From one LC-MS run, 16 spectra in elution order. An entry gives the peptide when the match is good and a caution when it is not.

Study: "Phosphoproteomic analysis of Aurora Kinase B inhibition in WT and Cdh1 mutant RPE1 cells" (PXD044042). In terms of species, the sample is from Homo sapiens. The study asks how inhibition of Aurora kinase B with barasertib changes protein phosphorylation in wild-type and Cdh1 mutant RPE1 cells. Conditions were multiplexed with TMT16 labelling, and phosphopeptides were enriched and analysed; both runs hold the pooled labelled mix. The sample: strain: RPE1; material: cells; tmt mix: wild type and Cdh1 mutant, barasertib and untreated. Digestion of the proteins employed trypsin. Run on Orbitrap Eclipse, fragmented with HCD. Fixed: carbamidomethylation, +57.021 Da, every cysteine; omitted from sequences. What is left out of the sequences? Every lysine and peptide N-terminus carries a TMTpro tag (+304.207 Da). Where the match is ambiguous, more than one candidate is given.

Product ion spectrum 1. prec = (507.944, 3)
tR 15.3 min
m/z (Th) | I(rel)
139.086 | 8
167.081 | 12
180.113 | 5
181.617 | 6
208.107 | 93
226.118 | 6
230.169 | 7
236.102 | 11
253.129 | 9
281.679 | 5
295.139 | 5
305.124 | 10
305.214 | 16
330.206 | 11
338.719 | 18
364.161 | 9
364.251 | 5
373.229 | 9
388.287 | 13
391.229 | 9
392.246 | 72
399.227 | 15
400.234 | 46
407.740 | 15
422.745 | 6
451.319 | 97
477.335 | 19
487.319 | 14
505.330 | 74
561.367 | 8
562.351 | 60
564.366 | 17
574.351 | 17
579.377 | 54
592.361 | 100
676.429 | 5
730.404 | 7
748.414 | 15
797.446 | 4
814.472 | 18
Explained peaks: y1 = 451.319; y2 = 579.377; y3 = 676.429; y3^2 = 338.719; b1 = 392.246; b2 = 505.330; b3 = 592.361; y2-H2O = 561.367; y2-NH3 = 562.351; y2-NH3^2 = 281.679; y3-NH3^2 = 330.206; y4-H3PO4^2 = 373.229; b2-H2O = 487.319; b3-H2O = 574.351; b5-H3PO4 = 748.414; a1 = 364.251; a2 = 477.335; a3 = 564.366; int(PQ) = 226.118; whole tag = 305.214
Shortlist:
- SISSS[Phospho]PQK (prob. 0.90)
- SISS[Phospho]SPQK (prob. 0.10)
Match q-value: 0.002
Order not shown by the fragments: S4-S5

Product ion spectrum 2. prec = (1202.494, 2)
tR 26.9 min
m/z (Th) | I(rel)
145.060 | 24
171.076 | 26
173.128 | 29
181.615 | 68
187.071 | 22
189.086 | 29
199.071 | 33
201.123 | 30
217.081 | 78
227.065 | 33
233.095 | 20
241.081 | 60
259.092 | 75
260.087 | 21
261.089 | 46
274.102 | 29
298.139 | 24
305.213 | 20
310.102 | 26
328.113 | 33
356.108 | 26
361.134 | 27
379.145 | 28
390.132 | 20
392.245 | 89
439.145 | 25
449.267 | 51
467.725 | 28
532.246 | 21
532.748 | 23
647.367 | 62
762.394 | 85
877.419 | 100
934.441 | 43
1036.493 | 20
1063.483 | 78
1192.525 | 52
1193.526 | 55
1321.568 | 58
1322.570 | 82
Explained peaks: y4 = 379.145; b1 = 392.245; b2 = 449.267; b4 = 647.367; b5 = 762.394; b6 = 877.419; b7 = 934.441; b8 = 1063.483; b9 = 1192.525; b10 = 1321.568; y2-H2O = 145.060; y3-H2O = 260.087; y4-H2O = 361.134; int(TV-CO) = 173.128; int(GE) = 187.071; int(TD-CO) = 189.086; int(TD-H2O) = 199.071; int(TV) = 201.123; int(TD) = 217.081; int(EM-CO) = 233.095; int(EE-H2O) = 241.081; int(EE) = 259.092; int(EM) = 261.089; int(TN[Deamidated]G) = 274.102; int(EEM) = 390.132; whole tag = 305.213; b9 isotope = 1193.526; b10 isotope = 1322.570
Shortlist:
- SGPTDDGEEEMEEDTVTN[Deamidated]GS (prob. 0.95)
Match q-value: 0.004
Order not shown by the fragments: P3-T4, M11-V16, T17-S20

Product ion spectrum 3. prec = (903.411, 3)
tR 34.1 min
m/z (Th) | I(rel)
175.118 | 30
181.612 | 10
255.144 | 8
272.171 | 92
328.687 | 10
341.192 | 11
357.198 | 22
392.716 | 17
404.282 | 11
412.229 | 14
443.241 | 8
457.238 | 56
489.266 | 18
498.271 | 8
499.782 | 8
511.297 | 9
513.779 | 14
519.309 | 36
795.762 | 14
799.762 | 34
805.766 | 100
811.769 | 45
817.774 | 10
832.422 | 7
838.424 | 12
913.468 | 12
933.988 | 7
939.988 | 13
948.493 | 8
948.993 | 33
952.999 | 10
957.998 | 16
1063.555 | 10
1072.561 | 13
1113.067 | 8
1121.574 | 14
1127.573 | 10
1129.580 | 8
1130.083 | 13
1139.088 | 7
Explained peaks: y1 = 175.118; y2 = 272.171; b1 = 404.282; b2 = 519.309; b3^2 = 328.687; b4^2 = 357.198; b5^2 = 392.716; b6 = 913.468; b6^2 = 457.238; b7^2 = 513.779; y2-NH3 = 255.144; y3-H3PO4 = 341.192; y4-H3PO4 = 412.229; y5-H3PO4 = 511.297; y10-H3PO4^2 = 498.271
Shortlist:
- VDHGAEIIT[Phospho]QS[Phospho]PGRSSVAS[Phospho]PR (prob. 0.65)
- VDHGAEIITQS[Phospho]PGRS[Phospho]SVAS[Phospho]PR (prob. 0.10)
- VDHGAEIITQS[Phospho]PGRSS[Phospho]VAS[Phospho]PR (prob. 0.10)

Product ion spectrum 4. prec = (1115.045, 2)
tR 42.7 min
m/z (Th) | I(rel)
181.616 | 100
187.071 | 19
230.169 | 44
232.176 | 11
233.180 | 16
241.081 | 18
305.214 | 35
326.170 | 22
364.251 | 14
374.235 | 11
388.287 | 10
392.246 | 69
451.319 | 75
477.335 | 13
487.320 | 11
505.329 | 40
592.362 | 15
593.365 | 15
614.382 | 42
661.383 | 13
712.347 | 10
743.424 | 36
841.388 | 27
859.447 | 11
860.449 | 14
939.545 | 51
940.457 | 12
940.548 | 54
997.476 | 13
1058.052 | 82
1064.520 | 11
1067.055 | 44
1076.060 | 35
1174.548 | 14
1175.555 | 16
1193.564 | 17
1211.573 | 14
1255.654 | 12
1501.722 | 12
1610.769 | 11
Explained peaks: y1 = 451.319; y2 = 614.382; y3 = 743.424; y5 = 939.545; b1 = 392.246; b2 = 505.329; b3 = 592.362; b2-H2O = 487.320; b4-H3PO4 = 661.383; a1 = 364.251; a2 = 477.335; int(EPV) = 326.170; whole tag = 305.214; y5 isotope = 940.548
Shortlist:
- SLSS[Phospho]SEGEEPVEYK (prob. 0.65)
- SLSSS[Phospho]EGEEPVEYK (prob. 0.30)

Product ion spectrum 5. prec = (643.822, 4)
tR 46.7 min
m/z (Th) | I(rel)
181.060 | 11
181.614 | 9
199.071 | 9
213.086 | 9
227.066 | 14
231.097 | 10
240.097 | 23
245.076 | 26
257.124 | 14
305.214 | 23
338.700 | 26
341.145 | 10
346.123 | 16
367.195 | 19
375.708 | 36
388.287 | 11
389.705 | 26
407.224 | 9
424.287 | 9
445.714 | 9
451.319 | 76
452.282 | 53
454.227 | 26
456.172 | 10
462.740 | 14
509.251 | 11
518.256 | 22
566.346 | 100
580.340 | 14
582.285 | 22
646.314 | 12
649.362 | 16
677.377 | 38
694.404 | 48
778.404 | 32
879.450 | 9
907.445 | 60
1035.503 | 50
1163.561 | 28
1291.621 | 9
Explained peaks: y1 = 451.319; y2 = 566.346; y3 = 694.404; b1 = 452.282; b2 = 580.340; b3 = 649.362; b4 = 778.404; b5 = 907.445; b6 = 1035.503; b7 = 1163.561; b8 = 1291.621; y3-NH3 = 677.377; y3-H2O^2 = 338.700; y7-NH3^2 = 582.285; a1 = 424.287; a5 = 879.450; int(S[Dehydrated]E-H2O) = 181.060; int(S[Dehydrated]E) = 199.071; int(TE-H2O) = 213.086; int(ED-H2O) = 227.066; int(TE) = 231.097; int(ED) = 245.076; int(QQ) = 257.124; int(TED) = 346.123; int(QS[Dehydrated]EE) = 456.172; whole tag = 305.214
Shortlist:
- FQS[Dehydrated]EEQQQTEDELQDK (prob. 0.80)
- FQSE[Dehydrated]EQQQTEDELQDK (prob. 0.05)

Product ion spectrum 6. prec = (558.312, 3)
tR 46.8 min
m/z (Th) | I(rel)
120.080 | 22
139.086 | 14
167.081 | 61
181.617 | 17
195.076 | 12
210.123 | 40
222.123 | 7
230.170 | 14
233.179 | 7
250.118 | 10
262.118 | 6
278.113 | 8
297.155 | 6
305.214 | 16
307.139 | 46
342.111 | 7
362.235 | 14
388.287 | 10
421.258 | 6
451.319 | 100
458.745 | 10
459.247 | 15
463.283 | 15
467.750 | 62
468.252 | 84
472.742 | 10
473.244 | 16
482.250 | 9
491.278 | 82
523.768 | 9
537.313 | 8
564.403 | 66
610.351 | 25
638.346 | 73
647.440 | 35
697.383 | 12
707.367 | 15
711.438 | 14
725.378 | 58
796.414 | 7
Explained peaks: no ion series assigned
Shortlist: none found

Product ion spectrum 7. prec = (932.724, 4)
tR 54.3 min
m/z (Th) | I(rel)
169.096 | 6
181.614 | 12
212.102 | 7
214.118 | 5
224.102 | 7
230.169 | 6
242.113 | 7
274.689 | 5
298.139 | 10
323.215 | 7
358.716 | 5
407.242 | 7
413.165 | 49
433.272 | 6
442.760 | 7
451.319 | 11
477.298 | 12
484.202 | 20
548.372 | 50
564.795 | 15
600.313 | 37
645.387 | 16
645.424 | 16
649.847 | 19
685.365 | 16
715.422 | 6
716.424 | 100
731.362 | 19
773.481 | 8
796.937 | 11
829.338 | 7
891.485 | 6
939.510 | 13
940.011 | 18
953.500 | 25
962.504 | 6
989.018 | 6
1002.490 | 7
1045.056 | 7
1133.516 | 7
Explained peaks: y1 = 451.319; y2 = 548.372; y2^2 = 274.689; y4 = 773.481; y15^2 = 1002.490; b2 = 477.298; b4 = 645.387; b5 = 716.424; y12-H3PO4^2 = 796.937; y15-H3PO4^2 = 953.500; y16-H3PO4^2 = 989.018; int(AP) = 169.096; int(AAA) = 214.118; int(PAE) = 298.139; int(PAED) = 413.165; int(PAEDA) = 484.202
Shortlist:
- TAPAAPAEDAVAAAAAAPSEPSEPSRPS[Phospho]PQPK (prob. 0.55)
- TAPAAPAEDAVAAAAAAPSEPSEPS[Phospho]RPSPQPK (prob. 0.15)
- TAPAAPAEDAVAAAAAAPSEPS[Phospho]EPSRPSPQPK (prob. 0.15)

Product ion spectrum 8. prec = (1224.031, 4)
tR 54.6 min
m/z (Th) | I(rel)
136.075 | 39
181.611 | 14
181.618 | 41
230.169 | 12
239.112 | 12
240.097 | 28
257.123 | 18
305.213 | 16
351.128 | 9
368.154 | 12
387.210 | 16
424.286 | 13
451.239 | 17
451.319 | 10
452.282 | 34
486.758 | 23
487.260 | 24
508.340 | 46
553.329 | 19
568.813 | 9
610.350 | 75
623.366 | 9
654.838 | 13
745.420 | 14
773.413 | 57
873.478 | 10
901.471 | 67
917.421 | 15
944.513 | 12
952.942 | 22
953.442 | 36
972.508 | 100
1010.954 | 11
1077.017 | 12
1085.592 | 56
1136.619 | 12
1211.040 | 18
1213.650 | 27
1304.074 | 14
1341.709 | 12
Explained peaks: y1 = 451.319; y2 = 508.340; y3 = 623.366; y7 = 1136.619; y7^2 = 568.813; y9^2 = 654.838; b1 = 452.282; b2 = 553.329; b3 = 610.350; b4 = 773.413; b5 = 901.471; b6 = 972.508; b7 = 1085.592; b8 = 1213.650; b9 = 1341.709; a1 = 424.286; a4 = 745.420; a5 = 873.478; a6 = 944.513; int(QQ) = 257.123; Imm-Y = 136.075; whole tag = 305.213
Shortlist:
- FTGYQAIQQQS[Phospho]SSETEGEGGNTADASS[Phospho]EEEGDRVEEDGK picked at isotope +2 (prob. 0.05)
- FTGYQAIQQQS[Phospho]SSETEGEGGNTADAS[Phospho]SEEEGDRVEEDGK picked at isotope +2 (prob. 0.05)
- FTGYQAIQQQSS[Phospho]SETEGEGGNTADASS[Phospho]EEEGDRVEEDGK picked at isotope +2 (prob. 0.05)
- FTGYQAIQQQSSS[Phospho]ETEGEGGNTADASS[Phospho]EEEGDRVEEDGK picked at isotope +2 (prob. 0.05)

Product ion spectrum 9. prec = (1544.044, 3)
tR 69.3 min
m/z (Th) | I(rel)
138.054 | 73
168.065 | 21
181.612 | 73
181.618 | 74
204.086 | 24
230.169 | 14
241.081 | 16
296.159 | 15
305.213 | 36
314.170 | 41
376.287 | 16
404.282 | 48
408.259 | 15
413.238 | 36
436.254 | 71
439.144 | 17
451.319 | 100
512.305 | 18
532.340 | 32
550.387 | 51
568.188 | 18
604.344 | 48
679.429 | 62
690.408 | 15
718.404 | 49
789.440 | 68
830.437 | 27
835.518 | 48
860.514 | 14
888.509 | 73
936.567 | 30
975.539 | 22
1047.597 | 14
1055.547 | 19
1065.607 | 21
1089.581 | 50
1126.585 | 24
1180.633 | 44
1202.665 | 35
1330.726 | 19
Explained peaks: y1 = 451.319; y2 = 550.387; y3 = 679.429; y5 = 835.518; y6 = 936.567; y7 = 1065.607; y8 = 1180.633; b1 = 404.282; b2 = 532.340; b4 = 718.404; b5 = 789.440; b6 = 888.509; b7 = 975.539; b8 = 1089.581; b9 = 1202.665; b10 = 1330.726; y7-H2O = 1047.597; a1 = 376.287; a4 = 690.408; a6 = 860.514; whole tag = 305.213
Shortlist:
- VQGEAVSNIQENTQT[Phospho]PTVQEES[Phospho]EEEEVDETGVEVK picked at isotope +1 (prob. 0.30)
- VQGEAVSNIQENT[Phospho]QT[Phospho]PTVQEESEEEEVDETGVEVK picked at isotope +1 (prob. 0.20)
- VQGEAVSNIQENTQT[Phospho]PT[Phospho]VQEESEEEEVDETGVEVK picked at isotope +1 (prob. 0.15)
- VQGEAVSNIQENT[Phospho]QTPTVQEES[Phospho]EEEEVDETGVEVK picked at isotope +1 (prob. 0.05)

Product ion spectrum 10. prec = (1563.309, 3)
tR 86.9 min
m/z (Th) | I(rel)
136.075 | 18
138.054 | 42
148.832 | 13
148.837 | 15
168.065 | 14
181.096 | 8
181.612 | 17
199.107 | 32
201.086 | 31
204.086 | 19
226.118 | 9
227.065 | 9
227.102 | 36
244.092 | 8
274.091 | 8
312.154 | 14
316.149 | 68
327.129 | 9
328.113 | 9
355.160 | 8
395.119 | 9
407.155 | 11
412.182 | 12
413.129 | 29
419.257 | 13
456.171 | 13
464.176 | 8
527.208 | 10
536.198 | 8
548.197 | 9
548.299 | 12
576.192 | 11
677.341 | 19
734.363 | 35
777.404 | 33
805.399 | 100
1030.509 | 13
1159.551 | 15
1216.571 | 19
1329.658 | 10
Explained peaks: y3 = 316.149; b1 = 419.257; b2 = 548.299; b3 = 677.341; b4 = 734.363; b5 = 805.399; b7 = 1030.509; b8 = 1159.551; b9 = 1216.571; b10 = 1329.658; y2-H2O = 201.086; a5 = 777.404; int(EP-CO) = 199.107; int(PQ) = 226.118; int(EP) = 227.102; int(NE) = 244.092; int(PVD) = 312.154; int(PDN) = 327.129; int(DPD) = 328.113; int(PQE) = 355.160; int(YQD) = 407.155; int(PQEG) = 412.182; int(PDNE) = 456.171; int(GYQD) = 464.176; int(PDNEA) = 527.208; int(QDYE) = 536.198; Imm-Y = 136.075
Shortlist:
- NEEGAPQEGILEDM[Oxidation]PVDPDNEAYEMPS[Phospho]EEGYQDYEPEA picked at isotope +1 (prob. 0.45)
- NEEGAPQEGILEDM[Oxidation]PVDPDNEAY[Phospho]EMPSEEGYQDYEPEA picked at isotope +1 (prob. 0.15)
- NEEGAPQEGILEDM[Oxidation]PVDPDNEAYEMPSEEGY[Phospho]QDYEPEA picked at isotope +1 (prob. 0.10)
- NEEGAPQEGILEDMPVDPDNEAYEM[Oxidation]PSEEGY[Phospho]QDYEPEA picked at isotope +1 (prob. 0.10)

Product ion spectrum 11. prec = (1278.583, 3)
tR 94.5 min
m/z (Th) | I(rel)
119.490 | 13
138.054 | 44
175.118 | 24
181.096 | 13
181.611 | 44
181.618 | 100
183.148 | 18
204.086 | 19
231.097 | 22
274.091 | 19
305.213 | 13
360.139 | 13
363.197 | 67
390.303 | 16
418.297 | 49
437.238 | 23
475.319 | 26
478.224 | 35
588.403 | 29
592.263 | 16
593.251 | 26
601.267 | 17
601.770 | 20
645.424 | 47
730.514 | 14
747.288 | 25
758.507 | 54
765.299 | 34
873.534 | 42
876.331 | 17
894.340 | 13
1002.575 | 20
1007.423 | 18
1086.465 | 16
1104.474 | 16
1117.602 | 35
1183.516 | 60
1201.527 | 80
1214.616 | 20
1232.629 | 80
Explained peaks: no ion series assigned
Shortlist: no confident match

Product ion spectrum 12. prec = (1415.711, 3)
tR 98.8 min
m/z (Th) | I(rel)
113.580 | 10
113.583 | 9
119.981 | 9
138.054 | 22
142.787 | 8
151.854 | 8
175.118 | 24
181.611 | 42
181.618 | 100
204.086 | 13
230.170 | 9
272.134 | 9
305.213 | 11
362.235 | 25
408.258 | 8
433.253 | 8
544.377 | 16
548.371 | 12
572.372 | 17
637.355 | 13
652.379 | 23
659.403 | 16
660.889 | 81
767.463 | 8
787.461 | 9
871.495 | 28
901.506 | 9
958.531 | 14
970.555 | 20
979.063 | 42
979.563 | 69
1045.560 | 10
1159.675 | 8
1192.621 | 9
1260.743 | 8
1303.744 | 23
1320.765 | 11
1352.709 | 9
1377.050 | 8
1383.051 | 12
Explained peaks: y1 = 175.118; y8 = 871.495; y12 = 1320.765; y12^2 = 660.889; y18^2 = 979.063; b1 = 362.235; b3 = 572.372; b4 = 659.403; b5 = 787.461; b6 = 901.506; b7 = 958.531; b8 = 1045.560; b9 = 1192.621; y2-NH3 = 272.134; y12-NH3 = 1303.744; y12-NH3^2 = 652.379; y18-NH3^2 = 970.555; a3 = 544.377; int(PPLTVE) = 637.355; whole tag = 305.213; y18^2 isotope = 979.563
Shortlist:
- GPLSQNGSFGPSPVSGGECS[Phospho]PPLTVEPPVRPLSATLNR picked at isotope +2 (prob. 0.55)
- GPLSQNGSFGPS[Phospho]PVSGGECSPPLTVEPPVRPLSATLNR picked at isotope +2 (prob. 0.30)
- GPLSQNGSFGPSPVS[Phospho]GGECSPPLTVEPPVRPLSATLNR picked at isotope +2 (prob. 0.05)

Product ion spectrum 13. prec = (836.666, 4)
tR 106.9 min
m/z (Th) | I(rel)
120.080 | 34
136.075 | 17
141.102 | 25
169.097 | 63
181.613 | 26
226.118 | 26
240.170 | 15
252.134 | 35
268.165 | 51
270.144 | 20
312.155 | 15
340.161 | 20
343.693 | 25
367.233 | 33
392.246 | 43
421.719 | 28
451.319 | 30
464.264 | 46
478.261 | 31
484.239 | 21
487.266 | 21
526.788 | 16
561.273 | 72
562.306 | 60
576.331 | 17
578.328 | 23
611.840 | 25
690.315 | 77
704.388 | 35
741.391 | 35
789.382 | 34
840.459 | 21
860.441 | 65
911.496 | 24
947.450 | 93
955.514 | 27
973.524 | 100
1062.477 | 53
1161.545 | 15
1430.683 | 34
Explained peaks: y7 = 561.273; y8 = 690.315; y9 = 789.382; y11 = 947.450; y12 = 1062.477; y13 = 1161.545; y16 = 1430.683; b1 = 392.246; b3 = 576.331; b4 = 704.388; b6-H3PO4 = 860.441; b7-H3PO4 = 973.524; int(PA-CO) = 141.102; int(PA) = 169.097; int(PAT-H2O) = 252.134; int(PAV) = 268.165; int(PAT) = 270.144; int(PAVV) = 367.233; int(PATVN[Deamidated]) = 484.239; Imm-F = 120.080
Shortlist:
- SPSQSS[Phospho]LPAVVVETFPATVN[Deamidated]GTVEGGSGAGR (prob. 0.90)
Order not shown by the fragments: P2-S3, S5-F15, P16-T18, G21-T22, G25-R31

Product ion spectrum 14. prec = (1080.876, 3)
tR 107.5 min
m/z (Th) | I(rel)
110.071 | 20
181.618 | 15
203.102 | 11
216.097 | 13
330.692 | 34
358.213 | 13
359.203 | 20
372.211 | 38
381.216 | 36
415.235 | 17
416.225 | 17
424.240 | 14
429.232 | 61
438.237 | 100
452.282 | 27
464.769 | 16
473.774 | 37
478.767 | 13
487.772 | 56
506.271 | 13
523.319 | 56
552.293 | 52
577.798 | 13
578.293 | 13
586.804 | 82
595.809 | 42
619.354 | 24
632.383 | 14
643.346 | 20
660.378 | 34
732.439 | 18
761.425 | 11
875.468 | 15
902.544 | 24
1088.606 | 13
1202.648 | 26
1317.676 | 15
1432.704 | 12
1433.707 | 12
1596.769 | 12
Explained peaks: y2 = 203.102; y3 = 359.203; y4 = 506.271; y5 = 619.354; y6 = 732.439; y8 = 902.544; y10 = 1088.606; y11 = 1202.648; y12 = 1317.676; y13 = 1432.704; b1 = 452.282; b2 = 523.319; b3 = 660.378; b3^2 = 330.692; b4 = 761.425; b4^2 = 381.216; b5 = 875.468; b5^2 = 438.237; b6^2 = 487.772; b7^2 = 552.293; b8^2 = 595.809; y6-NH3^2 = 358.213; b4-H2O^2 = 372.211; b5-H2O^2 = 429.232; b6-H2O^2 = 478.767; b8-H2O^2 = 586.804; b9-H2O^2 = 643.346; a3 = 632.383; int(TN) = 216.097; Imm-H = 110.071; y13 isotope = 1433.707
Shortlist:
- FAHTNVESLVNEYDDNGEGIILFRPS (prob. 0.99)
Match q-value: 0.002
Order not shown by the fragments: L9-Y13, G17-E18, G19-I20, P25-S26

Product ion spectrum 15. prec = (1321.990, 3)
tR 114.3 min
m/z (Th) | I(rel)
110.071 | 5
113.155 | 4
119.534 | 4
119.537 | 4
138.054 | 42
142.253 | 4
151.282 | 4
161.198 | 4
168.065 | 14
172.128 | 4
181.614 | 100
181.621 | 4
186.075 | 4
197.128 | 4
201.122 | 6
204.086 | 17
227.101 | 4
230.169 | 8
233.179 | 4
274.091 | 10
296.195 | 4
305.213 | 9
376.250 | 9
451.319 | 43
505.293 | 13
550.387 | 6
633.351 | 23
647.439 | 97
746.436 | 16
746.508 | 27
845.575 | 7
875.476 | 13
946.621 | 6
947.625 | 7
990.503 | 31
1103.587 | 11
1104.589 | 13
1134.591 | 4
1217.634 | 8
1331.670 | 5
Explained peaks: y1 = 451.319; y2 = 550.387; y3 = 647.439; y4 = 746.508; y5 = 845.575; y6 = 946.621; b1 = 376.250; b2 = 505.293; b3 = 633.351; b4 = 746.436; b5 = 875.476; b6 = 990.503; b7 = 1103.587; b8 = 1217.634; b9 = 1331.670; int(VP) = 197.128; int(TV) = 201.122; int(VVP) = 296.195; whole tag = 305.213; y6 isotope = 947.625; b7 isotope = 1104.589
Shortlist:
- AEQIEDINNTGTESASEEGDDS[Phospho]LLITVVPVK picked at isotope +2 (prob. 0.20)
- AEQIEDINNTGTESAS[Phospho]EEGDDSLLITVVPVK picked at isotope +2 (prob. 0.15)
- AEQIEDINNTGTES[Phospho]ASEEGDDSLLITVVPVK picked at isotope +2 (prob. 0.15)
- AEQIEDINN[Deamidated]T[Phospho]GTESASEEGDDSLLITVVPVK picked at isotope +1 (prob. 0.10)

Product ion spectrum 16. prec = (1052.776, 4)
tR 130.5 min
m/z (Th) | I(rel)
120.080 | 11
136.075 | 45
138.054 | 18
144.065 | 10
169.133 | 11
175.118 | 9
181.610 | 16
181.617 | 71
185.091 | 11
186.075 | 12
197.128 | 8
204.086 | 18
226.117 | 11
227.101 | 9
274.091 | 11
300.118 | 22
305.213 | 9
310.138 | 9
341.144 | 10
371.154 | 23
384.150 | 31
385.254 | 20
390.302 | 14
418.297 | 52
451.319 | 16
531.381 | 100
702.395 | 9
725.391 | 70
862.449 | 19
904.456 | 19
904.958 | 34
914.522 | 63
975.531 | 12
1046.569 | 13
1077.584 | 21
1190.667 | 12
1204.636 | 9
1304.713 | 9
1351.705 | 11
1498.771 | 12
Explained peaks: y1 = 175.118; y3 = 385.254; y7 = 725.391; y8 = 862.449; y9 = 975.531; y10 = 1046.569; y12 = 1204.636; y13 = 1351.705; y14 = 1498.771; y17^2 = 904.456; b1 = 418.297; b2 = 531.381; b6 = 914.522; b7 = 1077.584; b8 = 1190.667; b9 = 1304.713; a1 = 390.302; int(PS) = 185.091; int(EP) = 227.101; int(PSD) = 300.118; int(PPD) = 310.138; int(PGGE) = 341.144; int(PSDA) = 371.154; int(PNGD) = 384.150; Imm-F = 120.080; Imm-Y = 136.075; whole tag = 305.213; y17^2 isotope = 904.958
Shortlist:
- LLPNGDYLNVS[Phospho]PSDAVTTGTPPDFFSAALHPGGEPLR picked at isotope +1 (prob. 0.40)
- LLPNGDYLNVSPSDAVTTGT[Phospho]PPDFFSAALHPGGEPLR picked at isotope +1 (prob. 0.30)
- LLPNGDYLNVSPS[Phospho]DAVTTGTPPDFFSAALHPGGEPLR picked at isotope +1 (prob. 0.10)
- LLPNGDYLNVSPSDAVT[Phospho]TGTPPDFFSAALHPGGEPLR picked at isotope +1 (prob. 0.05)